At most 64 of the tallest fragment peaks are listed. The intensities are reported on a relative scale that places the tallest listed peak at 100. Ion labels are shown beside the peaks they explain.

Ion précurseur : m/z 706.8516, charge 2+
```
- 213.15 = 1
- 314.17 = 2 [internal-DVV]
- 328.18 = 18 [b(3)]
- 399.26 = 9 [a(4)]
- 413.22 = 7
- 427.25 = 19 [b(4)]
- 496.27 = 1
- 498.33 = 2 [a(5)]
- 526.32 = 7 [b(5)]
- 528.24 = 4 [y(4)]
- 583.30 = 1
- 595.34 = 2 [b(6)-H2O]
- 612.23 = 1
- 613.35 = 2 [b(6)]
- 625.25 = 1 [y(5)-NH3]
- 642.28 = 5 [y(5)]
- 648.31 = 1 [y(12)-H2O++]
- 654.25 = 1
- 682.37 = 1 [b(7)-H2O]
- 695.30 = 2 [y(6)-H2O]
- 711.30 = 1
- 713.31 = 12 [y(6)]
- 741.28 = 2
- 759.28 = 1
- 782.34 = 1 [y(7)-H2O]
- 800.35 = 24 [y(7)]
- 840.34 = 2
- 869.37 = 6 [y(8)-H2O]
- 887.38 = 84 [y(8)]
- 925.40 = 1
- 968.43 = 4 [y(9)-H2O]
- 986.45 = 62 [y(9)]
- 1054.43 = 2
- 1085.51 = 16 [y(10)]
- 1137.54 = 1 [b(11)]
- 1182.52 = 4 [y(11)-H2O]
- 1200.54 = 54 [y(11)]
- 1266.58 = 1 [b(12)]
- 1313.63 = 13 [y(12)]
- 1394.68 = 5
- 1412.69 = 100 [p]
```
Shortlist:
  VIDVVSSANDHEK [very strong, 99%]
Elemental formula: C59H97N17O23
Calculated monoisotopic mass: 1411.6943 Da
Mass error: -4.0 ppm
Share of listed intensity explained: 94%
From protein: Malate dehydrogenase (PDIGIT_LOCUS6296, A0A9W4XIV3)
Protein's organism: Periconia digitata
Observed mass: 1411.689 Da

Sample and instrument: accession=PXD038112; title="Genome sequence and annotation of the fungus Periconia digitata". The material is from Periconia digitata. The peptides result from digestion with trypsin. Measured on timsTOF Pro.